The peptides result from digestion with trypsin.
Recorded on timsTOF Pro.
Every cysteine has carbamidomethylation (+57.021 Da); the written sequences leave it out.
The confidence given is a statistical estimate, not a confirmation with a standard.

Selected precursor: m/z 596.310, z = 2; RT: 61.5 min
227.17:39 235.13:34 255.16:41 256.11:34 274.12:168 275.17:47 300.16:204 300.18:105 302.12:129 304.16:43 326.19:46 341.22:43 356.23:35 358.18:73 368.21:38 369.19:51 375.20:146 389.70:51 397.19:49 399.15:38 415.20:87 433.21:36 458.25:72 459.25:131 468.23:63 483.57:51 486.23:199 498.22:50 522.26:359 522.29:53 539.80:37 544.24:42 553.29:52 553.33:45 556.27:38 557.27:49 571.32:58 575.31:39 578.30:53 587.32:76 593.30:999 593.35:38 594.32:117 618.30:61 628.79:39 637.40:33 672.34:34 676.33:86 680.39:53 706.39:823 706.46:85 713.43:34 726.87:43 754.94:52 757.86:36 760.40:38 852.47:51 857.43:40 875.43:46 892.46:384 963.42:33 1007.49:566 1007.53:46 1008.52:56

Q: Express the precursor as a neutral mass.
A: The expression (m/z − 1.00728) × 2 evaluates to 1190.605 Da.

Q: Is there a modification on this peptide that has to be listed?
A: No, none to report.

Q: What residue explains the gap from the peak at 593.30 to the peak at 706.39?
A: The gap amounts to 113.09; the matching residue is leucine or isoleucine (L/I) at residue mass 113.08.

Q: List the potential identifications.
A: AIDWLAFAER
How sure: 99%
Other possibilities: nothing close

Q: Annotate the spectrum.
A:
300.16	b3
304.16	y2
358.18	y3-NH3
375.20	y3
415.20	IDW internal
468.23	b4-H2O
486.23	b4
522.26	y4
593.30	y5
706.39	y6
875.43	y7-NH3
892.46	y7
1007.49	y8

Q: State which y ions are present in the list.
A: y2, y3, y4, y5, y6, y7 and y8.